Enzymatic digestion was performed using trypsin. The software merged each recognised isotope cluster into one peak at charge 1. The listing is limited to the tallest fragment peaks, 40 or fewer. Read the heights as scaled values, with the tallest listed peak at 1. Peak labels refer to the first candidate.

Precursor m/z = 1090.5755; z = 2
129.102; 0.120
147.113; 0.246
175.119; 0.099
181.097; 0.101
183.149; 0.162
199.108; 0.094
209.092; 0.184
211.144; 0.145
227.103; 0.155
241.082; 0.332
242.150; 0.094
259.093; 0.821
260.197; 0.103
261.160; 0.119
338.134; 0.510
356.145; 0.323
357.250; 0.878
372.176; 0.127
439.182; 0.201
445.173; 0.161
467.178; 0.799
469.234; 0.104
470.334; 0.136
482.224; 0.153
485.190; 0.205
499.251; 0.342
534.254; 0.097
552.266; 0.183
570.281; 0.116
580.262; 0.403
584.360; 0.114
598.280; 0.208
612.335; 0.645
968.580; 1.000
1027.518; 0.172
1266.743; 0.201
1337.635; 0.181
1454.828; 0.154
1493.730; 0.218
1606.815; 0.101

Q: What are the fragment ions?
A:
147.113	y1 +K
260.197	y2 +L
357.250	y3 +P
470.334	y4 +I
968.580	y9
1266.743	y12 +GQI
1454.828	y14 +ST
227.103	b2 +EP
356.145	b3 +E
485.190	b4 +E
129.102	y1-H2O
209.092	b2-H2O
338.134	b3-H2O
467.178	b4-H2O
580.262	b5-H2O
199.108	a2
183.149	IP-CO internal
211.144	IP internal
241.082	EE-H2O internal
242.150	IQ internal
259.093	EE internal
372.176	EEI internal
499.251	PSSIN internal
612.335	PSSINI internal

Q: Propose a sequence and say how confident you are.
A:
  EPEEIQSTGQIPSSINIPLK (99%)